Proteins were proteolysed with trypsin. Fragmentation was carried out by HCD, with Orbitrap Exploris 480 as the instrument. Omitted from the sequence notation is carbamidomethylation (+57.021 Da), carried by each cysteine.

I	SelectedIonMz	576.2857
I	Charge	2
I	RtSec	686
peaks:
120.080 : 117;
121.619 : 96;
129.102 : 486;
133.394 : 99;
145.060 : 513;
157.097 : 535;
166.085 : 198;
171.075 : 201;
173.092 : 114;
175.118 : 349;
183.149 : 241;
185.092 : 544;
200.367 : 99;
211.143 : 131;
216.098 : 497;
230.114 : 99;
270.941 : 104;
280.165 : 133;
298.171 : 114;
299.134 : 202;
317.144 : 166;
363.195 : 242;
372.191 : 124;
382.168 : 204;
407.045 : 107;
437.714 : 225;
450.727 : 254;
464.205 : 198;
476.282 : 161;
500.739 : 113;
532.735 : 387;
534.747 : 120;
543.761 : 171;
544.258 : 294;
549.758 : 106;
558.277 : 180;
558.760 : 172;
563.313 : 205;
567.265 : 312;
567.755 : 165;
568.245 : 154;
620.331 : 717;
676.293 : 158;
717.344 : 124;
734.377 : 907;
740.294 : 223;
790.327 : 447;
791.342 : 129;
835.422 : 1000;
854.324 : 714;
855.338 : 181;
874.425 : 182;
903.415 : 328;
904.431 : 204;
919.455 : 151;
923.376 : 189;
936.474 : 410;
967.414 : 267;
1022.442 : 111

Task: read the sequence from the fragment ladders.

For the precursor at m/z 576.2857 in charge state 2+, the neutral mass is 1150.557 Da.

y ladder, starting at 19.018 for water plus a proton, read from the C-terminus:
y1 175.118: +156.100 = R
y3 363.195: +188.077 = a mass that would fit G + M, or S + T
y4 476.282: +113.087 = L/I
y5 563.313: +87.031 = S
y6 620.331: +57.018 = G
y7 734.377: +114.046 = N
y8 835.422: +101.045 = T
y9 936.474: +101.052 = T
What remains between the final y ion and the whole peptide (MH+)? 215.09 = a mass that would fit N + T, or Q + S

The b series goes from the N-terminus, and its starting value is a proton (1.007):
b2 145.060: +144.053 = a mass that would fit G + S
b3 216.098: +71.038 = A
b4 317.144: +101.046 = T
b 676.293: +359.149 = an unassigned stretch

Combined: [144.053]ATTNGSL[188.077]R. These steps give only the mass of each gap. Each L may be isoleucine.

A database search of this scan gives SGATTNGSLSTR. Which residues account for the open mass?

SG accounts for the 144.053 gap (calc. 144.053).
ST accounts for the 188.077 gap (calc. 188.080).
The whole peptide comes to 1150.558 Da, against 1150.557 measured.

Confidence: 99%
Ion assignments: 145.060 [b2] | 175.118 [y1] | 216.098 [b3] | 230.114 [int GAT] | 299.134 [b4-H2O] | 317.144 [b4] | 363.195 [y3] | 476.282 [y4] | 563.313 [y5] | 620.331 [y6] | 676.293 [b8] | 717.344 [y7-NH3] | 734.377 [y7] | 835.422 [y8] | 919.455 [y9-NH3] | 936.474 [y9]